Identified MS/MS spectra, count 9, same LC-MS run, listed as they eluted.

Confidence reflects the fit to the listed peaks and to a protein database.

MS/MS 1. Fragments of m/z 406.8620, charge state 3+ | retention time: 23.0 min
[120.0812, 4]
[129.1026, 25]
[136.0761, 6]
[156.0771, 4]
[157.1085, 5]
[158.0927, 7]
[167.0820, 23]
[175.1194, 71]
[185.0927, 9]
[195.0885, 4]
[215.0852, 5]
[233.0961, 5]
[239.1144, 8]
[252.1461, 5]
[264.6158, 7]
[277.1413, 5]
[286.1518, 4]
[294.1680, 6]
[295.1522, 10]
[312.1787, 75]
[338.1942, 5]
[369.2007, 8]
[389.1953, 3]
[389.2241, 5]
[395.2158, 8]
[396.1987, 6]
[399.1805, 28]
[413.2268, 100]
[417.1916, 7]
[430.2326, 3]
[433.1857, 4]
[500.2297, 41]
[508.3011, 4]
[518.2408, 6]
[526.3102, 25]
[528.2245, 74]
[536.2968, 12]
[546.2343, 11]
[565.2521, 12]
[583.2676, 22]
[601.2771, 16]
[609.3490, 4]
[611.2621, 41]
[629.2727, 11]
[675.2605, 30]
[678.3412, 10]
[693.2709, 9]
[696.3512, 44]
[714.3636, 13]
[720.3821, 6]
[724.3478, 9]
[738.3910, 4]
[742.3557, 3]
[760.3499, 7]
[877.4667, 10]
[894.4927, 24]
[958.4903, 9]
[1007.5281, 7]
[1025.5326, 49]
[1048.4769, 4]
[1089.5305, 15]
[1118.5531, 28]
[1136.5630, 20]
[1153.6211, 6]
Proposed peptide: EMREM[+15.9949]LTHR [99%]
Protein's organism: Homo sapiens | Measured neutral mass: 1217.564 Da
Peak labels:
157.1085	y1-H2O
158.0927	y1-NH3
175.1194	y1
233.0961	a2
239.1144	internal-TH
264.6158	b4-H2O^2
286.1518	internal-RE
294.1680	y2-H2O
295.1522	y2-NH3
312.1787	y2
389.1953	a3
395.2158	y3-H2O
396.1987	y3-NH3
399.1805	b3-H2O
413.2268	y3
417.1916	b3
433.1857	internal-REM[+15.9949]
508.3011	y4-H2O
518.2408	a4
526.3102	y4
528.2245	b4-H2O
546.2343	b4
609.3490	y5-CH4SO
629.2727	b5-CH4SO
675.2605	b5-H2O
693.2709	b5
738.3910	y6-CH4SO
742.3557	b6-CH4SO
894.4927	y7-CH4SO
958.4903	y7
1025.5326	y8-CH4SO
1089.5305	y8

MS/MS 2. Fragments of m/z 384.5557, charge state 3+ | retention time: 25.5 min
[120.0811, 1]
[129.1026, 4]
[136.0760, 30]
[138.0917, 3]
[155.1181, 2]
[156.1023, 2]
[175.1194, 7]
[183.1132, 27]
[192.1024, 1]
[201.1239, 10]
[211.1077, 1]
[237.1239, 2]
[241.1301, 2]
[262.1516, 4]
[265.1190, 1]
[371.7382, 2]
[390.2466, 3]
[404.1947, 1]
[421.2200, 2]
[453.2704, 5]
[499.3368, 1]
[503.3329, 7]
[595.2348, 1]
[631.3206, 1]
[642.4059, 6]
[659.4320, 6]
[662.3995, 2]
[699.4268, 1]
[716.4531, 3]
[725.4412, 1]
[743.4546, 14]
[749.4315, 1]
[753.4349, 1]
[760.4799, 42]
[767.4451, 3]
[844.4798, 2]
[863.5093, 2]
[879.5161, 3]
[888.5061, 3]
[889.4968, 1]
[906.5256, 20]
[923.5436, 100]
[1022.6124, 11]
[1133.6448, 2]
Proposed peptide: EVYTRLKSR [99%]
Protein's organism: Homo sapiens | Measured neutral mass: 1150.645 Da
Peak labels:
136.0760	imm. Y
175.1194	y1
201.1239	a2
211.1077	b2-H2O
237.1239	internal-YT-CO
262.1516	y2
265.1190	internal-YT
371.7382	y6-H2O^2
390.2466	y3
421.2200	internal-YTR
453.2704	y7-H2O^2
499.3368	internal-TRLK
503.3329	y4
631.3206	b5-H2O
642.4059	y5-NH3
659.4320	y5
743.4546	y6-NH3
760.4799	y6
906.5256	y7-NH3
923.5436	y7
1022.6124	y8

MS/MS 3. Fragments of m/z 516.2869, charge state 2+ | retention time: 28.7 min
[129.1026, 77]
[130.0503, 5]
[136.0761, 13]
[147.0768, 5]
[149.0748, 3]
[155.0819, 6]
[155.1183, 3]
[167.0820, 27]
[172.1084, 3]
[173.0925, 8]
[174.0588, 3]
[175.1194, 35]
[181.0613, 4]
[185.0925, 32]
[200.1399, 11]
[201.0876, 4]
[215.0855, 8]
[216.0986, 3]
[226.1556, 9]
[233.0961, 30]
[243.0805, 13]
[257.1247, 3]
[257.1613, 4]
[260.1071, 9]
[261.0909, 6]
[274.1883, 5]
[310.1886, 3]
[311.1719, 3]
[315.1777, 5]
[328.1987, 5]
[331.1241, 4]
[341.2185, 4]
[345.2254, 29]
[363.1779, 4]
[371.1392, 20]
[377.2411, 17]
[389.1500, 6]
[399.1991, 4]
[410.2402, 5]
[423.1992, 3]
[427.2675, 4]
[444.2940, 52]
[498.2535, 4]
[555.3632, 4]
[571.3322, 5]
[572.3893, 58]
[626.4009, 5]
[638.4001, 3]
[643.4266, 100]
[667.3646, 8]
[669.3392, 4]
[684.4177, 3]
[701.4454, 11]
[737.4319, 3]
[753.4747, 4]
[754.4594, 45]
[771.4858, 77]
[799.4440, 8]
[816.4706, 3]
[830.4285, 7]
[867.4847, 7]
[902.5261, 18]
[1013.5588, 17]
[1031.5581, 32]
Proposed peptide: EMQAKVAVR [99%]
Protein's organism: Homo sapiens | Measured neutral mass: 1030.559 Da
Peak labels:
175.1194	y1
200.1399	internal-AK
233.0961	a2
243.0805	b2-H2O
257.1613	y2-NH3
260.1071	internal-MQ
261.0909	b2
274.1883	y2
328.1987	y3-NH3
345.2254	y3
371.1392	b3-H2O
389.1500	b3
427.2675	y4-NH3
444.2940	y4
555.3632	y5-NH3
572.3893	y5
626.4009	y6-NH3
643.4266	y6
669.3392	b6-H2O
754.4594	y7-NH3
771.4858	y7
902.5261	y8

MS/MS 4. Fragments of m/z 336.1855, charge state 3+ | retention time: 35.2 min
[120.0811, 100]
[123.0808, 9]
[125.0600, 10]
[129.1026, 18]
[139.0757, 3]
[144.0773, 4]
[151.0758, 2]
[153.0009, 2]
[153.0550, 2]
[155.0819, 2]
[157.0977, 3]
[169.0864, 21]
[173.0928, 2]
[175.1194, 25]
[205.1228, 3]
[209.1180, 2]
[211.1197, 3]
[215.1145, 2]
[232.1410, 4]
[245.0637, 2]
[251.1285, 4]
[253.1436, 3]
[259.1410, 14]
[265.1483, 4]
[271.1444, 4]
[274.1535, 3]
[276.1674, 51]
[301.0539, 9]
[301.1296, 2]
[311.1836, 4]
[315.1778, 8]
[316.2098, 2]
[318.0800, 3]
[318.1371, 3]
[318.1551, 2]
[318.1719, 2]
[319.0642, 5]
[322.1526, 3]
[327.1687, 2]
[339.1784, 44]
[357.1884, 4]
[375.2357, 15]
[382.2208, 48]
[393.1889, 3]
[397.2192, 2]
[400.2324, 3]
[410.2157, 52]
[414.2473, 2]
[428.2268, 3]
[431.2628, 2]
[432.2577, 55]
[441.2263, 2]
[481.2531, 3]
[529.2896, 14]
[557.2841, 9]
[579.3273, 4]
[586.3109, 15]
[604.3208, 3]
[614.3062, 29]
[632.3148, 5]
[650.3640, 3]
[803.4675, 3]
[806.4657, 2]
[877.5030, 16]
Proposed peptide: EARAFGVTR [99%]
Protein's organism: Homo sapiens | Measured neutral mass: 1005.535 Da
Peak labels:
120.0811	imm. F
129.1026	internal-GV-CO
157.0977	internal-GV
173.0928	a2
175.1194	y1
259.1410	y2-NH3
276.1674	y2
339.1784	b3-H2O
357.1884	b3
375.2357	y3
400.2324	a4
410.2157	b4-H2O
414.2473	y4-H2O
428.2268	b4
432.2577	y4
557.2841	b5-H2O
579.3273	y5
604.3208	a6
614.3062	b6-H2O
632.3148	b6
650.3640	y6
806.4657	y7
877.5030	y8

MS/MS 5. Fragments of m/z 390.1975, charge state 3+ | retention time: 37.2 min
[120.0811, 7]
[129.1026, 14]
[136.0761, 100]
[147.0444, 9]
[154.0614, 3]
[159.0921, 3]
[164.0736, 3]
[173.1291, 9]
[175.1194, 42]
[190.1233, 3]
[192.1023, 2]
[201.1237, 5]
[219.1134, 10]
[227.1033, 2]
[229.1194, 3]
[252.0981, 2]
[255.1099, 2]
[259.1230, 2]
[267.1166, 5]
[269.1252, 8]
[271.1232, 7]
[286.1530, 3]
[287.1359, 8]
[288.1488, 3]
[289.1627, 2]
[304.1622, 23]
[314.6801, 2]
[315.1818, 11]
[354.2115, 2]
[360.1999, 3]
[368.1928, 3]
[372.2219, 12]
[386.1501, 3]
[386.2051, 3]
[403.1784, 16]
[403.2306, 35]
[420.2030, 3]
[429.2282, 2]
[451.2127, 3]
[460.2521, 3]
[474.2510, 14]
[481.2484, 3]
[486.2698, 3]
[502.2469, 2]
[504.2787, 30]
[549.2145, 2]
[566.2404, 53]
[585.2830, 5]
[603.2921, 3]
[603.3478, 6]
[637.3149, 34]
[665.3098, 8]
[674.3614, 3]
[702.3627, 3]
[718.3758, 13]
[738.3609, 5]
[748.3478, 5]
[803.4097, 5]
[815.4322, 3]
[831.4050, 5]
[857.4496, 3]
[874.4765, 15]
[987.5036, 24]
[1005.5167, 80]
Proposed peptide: YMRDVTVER [99%]
Measured neutral mass: 1167.571 Da
Peak labels:
136.0761	imm. Y
173.1291	internal-VT-CO
175.1194	y1
201.1237	internal-VT
229.1194	internal-VE
267.1166	a2
286.1530	y2-H2O
287.1359	y2-NH3
288.1488	internal-MR
304.1622	y2
386.2051	y3-NH3
403.1784	internal-MRD
403.2306	y3
429.2282	y7-NH3^2
451.2127	b3
486.2698	y4-H2O
502.2469	internal-MRDV
504.2787	y4
549.2145	b4-NH3
566.2404	b4
603.3478	y5
637.3149	a5
665.3098	b5
718.3758	y6
748.3478	b6-H2O
857.4496	y7-NH3
874.4765	y7
987.5036	y8-H2O
1005.5167	y8

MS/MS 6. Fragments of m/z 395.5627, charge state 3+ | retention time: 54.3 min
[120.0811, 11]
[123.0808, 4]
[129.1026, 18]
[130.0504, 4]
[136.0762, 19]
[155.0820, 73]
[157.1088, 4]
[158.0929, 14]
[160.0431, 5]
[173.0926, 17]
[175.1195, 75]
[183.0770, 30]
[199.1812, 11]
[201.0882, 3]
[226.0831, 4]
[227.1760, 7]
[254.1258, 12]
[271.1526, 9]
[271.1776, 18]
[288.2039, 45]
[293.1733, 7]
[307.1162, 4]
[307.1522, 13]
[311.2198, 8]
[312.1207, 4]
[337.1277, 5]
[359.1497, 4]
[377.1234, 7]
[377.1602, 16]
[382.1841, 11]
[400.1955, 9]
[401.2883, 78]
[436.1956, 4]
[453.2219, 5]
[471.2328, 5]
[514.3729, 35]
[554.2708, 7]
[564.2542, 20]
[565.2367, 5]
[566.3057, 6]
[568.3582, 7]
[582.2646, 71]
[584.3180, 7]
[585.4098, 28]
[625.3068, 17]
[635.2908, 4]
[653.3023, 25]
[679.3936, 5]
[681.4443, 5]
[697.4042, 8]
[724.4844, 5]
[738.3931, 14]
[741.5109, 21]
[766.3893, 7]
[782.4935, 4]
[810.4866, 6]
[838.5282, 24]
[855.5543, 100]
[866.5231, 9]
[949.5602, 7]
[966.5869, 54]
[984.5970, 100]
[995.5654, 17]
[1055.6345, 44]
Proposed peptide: EAENRALILR [99%]
Protein's organism: Homo sapiens | Measured neutral mass: 1183.666 Da
Peak labels:
157.1088	y1-H2O
158.0929	y1-NH3
173.0926	a2
175.1195	y1
183.0770	b2-H2O
199.1812	internal-LI-CO
201.0882	b2
227.1760	internal-LI
271.1526	internal-NR
271.1776	y2-NH3
288.2039	y2
312.1207	b3-H2O
382.1841	internal-ENR-H2O
400.1955	internal-ENR
401.2883	y3
471.2328	internal-AENR
514.3729	y4
582.2646	b5-H2O
585.4098	y5
653.3023	b6-H2O
724.4844	y6-NH3
741.5109	y6
766.3893	b7-H2O
838.5282	y7-NH3
855.5543	y7
966.5869	y8-H2O
984.5970	y8
1055.6345	y9

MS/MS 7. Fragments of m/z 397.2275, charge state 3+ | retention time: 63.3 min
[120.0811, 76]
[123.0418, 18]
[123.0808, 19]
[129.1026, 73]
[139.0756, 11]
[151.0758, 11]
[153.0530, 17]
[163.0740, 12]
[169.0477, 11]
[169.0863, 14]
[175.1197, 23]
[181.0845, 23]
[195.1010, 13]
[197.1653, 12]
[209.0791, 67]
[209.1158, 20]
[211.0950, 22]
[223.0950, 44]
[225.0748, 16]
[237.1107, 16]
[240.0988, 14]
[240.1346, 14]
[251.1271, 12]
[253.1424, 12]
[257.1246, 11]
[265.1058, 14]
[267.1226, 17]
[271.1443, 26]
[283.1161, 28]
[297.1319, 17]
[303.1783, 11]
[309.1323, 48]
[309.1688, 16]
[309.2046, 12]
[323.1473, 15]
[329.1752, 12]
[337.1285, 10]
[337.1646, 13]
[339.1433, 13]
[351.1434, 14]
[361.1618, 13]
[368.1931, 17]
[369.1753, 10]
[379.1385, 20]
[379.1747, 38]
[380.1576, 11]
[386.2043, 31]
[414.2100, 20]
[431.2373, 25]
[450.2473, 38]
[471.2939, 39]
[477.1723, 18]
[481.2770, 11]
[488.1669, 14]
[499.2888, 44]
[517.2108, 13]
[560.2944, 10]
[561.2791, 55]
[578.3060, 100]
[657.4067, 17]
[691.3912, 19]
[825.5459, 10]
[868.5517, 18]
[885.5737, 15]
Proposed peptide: KEQILQQRF [99%]
Protein's organism: Homo sapiens | Measured neutral mass: 1188.661 Da
Peak labels:
120.0811	imm. F
240.1346	b2-H2O
368.1931	b3-H2O
369.1753	b3-NH3
386.2043	b3
450.2473	y3
471.2939	a4
481.2770	b4-H2O
499.2888	b4
560.2944	y4-H2O
561.2791	y4-NH3
578.3060	y4
691.3912	y5

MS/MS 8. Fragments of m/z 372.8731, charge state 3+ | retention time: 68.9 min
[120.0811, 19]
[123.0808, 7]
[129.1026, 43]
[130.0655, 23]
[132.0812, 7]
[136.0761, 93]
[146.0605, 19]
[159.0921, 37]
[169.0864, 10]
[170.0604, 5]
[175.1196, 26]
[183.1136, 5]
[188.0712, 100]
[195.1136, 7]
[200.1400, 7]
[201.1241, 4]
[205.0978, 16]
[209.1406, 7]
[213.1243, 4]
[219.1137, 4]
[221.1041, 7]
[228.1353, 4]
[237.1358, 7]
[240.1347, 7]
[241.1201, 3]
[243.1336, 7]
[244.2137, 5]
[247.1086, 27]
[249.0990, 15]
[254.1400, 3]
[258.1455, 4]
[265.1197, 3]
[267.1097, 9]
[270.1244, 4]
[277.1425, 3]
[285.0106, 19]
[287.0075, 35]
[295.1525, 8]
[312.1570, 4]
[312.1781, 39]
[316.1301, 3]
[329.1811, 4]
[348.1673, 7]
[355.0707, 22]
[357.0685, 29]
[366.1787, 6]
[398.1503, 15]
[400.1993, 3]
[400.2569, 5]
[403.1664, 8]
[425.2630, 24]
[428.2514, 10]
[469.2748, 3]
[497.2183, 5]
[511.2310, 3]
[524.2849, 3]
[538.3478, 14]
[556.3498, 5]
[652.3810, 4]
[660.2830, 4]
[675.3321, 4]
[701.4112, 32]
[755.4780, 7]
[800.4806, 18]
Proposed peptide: KEAVKNLEW [90%]
Protein's organism: Homo sapiens | Measured neutral mass: 1115.597 Da
Peak labels:
159.0921	imm. W
205.0978	y1
240.1347	b2-H2O
241.1201	b2-NH3
258.1455	b2
312.1570	b3-NH3
316.1301	y2-H2O
329.1811	b3
400.2569	a4
428.2514	b4
556.3498	b5
652.3810	b6-H2O

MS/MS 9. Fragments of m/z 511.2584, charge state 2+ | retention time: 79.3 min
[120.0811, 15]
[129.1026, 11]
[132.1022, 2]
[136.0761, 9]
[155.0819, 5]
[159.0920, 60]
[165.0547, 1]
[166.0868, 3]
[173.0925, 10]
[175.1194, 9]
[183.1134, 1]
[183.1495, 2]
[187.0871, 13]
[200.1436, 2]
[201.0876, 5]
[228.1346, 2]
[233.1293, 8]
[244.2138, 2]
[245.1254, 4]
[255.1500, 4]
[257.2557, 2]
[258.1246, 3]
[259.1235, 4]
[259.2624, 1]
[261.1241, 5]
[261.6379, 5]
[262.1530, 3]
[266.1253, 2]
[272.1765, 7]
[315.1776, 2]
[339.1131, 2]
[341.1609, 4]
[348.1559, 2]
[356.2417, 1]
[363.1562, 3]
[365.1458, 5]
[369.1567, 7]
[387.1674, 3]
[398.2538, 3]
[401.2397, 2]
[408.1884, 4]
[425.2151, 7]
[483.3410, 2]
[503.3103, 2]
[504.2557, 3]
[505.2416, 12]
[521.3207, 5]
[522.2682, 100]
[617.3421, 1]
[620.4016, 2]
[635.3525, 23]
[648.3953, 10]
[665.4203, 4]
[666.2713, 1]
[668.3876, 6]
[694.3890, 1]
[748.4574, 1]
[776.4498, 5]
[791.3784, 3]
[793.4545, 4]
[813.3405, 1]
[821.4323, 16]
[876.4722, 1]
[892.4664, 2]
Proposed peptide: EAWLPYSR [99%]
Protein's organism: Homo sapiens | Measured neutral mass: 1020.502 Da
Peak labels:
136.0761	imm. Y
159.0920	imm. W
173.0925	a2
175.1194	y1
201.0876	b2
233.1293	internal-PY-CO
245.1254	y2-NH3
258.1246	internal-AW
261.1241	internal-PY
261.6379	y4^2
262.1530	y2
348.1559	internal-PYS
369.1567	b3-H2O
387.1674	b3
408.1884	y3-NH3
425.2151	y3
504.2557	y4-H2O
505.2416	y4-NH3
522.2682	y4
617.3421	y5-H2O
635.3525	y5
821.4323	y6
892.4664	y7

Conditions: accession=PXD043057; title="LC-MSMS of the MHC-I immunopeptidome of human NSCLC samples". The sample under study is from Homo sapiens. Experimental condition: material: lung tumor tissue; clinical group: non-small cell lung carcinoma; extract: MHC class I immunoprecipitation (W6/32), eluted peptides. Measurement was carried out with no protease digestion. Measurements were performed with orbitrap as the instrument.